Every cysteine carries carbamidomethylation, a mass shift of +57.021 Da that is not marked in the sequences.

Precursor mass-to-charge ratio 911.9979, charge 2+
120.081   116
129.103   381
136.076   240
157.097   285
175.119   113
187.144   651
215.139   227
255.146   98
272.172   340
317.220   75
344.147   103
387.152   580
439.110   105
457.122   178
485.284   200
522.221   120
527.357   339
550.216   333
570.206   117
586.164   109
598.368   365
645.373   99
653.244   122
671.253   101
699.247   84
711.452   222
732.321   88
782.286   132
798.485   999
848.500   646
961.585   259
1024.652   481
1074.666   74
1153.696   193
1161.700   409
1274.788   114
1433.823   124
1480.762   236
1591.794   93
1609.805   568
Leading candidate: unknown
Neutral mass: 1821.981 Da

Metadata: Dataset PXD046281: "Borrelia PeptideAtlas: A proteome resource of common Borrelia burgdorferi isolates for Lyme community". Sample origin: Borreliella burgdorferi.